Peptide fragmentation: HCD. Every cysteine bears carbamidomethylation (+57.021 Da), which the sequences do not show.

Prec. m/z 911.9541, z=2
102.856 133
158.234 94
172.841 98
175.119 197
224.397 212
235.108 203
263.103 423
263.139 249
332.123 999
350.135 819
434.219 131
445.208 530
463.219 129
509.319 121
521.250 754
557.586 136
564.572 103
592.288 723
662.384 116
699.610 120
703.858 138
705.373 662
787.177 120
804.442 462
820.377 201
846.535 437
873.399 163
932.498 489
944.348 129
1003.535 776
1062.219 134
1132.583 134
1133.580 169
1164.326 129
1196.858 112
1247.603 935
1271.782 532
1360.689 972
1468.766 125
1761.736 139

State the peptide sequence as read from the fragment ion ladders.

The precursor, m/z 911.9541 with charge state 2+, has neutral mass 1821.894 Da.

y series from the C-terminal end, starting value H2O + H+ (19.018):
y1 175.119: +156.101 = R
y3 434.219: +259.100 = a gap that fits C(+57.02) + V, or M + Q (order open)
y4 521.250: +87.031 = S
y5 592.288: +71.038 = A
y6 705.373: +113.085 = L/I
y7 804.442: +99.069 = V
y8 932.498: +128.056 = Q
y9 1003.535: +71.037 = A
y10 1132.583: +129.048 = E
y11 1247.603: +115.020 = D
y12 1360.689: +113.086 = L/I
What remains between the final y ion and the whole peptide (MH+)? 462.21 = a gap, not read here

b fragments, read from the N-terminus, starting with one proton (1.007):
b2 263.103: +262.096 = a gap that fits D + F, or M + M (order open)
b3 350.135: +87.032 = S
b4 463.219: +113.084 = L/I
b 820.377: +357.158 = a gap, not read here

Result: [262.096]SLLDEAQVLAS[259.100]R, incomplete where a mass is shown. I and L are not distinguished.

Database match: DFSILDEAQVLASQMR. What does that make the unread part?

DF weighs 262.095, for the gap of 262.096.
QM weighs 259.099, for the gap of 259.100.
The peptide's calculated mass is 1821.893 Da.

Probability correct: 0.99
Assignments: b3-H2O at 332.123, y12 at 1360.689, y11 at 1247.603, b3 at 350.135, y9 at 1003.535, y4 at 521.250, y5 at 592.288, y6 at 705.373, b4-H2O at 445.208, y8 at 932.498, y7 at 804.442, b2 at 263.103, a2 at 235.108, b7 at 820.377, y1 at 175.119, y10 iso1 at 1133.580, b8-H2O at 873.399, y10 at 1132.583, y3 at 434.219, b4 at 463.219